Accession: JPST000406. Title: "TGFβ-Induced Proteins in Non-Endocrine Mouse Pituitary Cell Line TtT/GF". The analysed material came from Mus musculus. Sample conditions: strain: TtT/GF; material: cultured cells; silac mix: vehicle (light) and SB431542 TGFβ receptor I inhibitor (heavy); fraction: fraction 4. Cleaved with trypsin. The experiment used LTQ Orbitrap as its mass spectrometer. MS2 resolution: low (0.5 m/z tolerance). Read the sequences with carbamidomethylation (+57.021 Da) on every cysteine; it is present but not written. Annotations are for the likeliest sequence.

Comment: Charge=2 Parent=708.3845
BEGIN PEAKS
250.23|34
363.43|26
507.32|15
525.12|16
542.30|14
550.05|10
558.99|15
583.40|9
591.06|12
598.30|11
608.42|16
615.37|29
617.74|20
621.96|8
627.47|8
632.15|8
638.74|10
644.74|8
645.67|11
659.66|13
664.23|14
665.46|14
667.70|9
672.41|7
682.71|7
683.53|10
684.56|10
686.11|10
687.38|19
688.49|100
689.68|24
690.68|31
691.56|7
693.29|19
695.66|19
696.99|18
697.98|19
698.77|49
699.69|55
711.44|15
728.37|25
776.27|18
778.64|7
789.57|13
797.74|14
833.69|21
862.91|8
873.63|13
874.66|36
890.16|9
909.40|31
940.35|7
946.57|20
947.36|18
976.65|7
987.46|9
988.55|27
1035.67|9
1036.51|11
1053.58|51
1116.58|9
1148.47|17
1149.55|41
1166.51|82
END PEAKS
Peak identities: 250.23 -> y2 +PK[Label:13C(6)] | 363.43 -> y3 +L | 688.49 -> y6 +PDL | 874.66 -> y7 +W | 988.55 -> y8 +N | 1116.58 -> y9 +Q | 558.99 -> y9^2 | 615.37 -> y10^2 +L | 542.30 -> b5 | 728.37 -> b6 +W | 940.35 -> b8 +PD | 1053.58 -> b9 +L | 1166.51 -> b10 +L | 711.44 -> b6-17 | 1036.51 -> b9-17 | 699.69 -> precursor-18^2 | 689.68 -> y6+i
Potential peptides:
* GELQNWPDLLPK[Label:13C(6)]: high, 99%
Molecular formula: C59[13C]6H100N16O19; Calculated mass: 1414.7552 Da; Precursor error: -0.5 ppm; Explained intensity: 45%; Species: Mus musculus; Observed mass: 1414.754 Da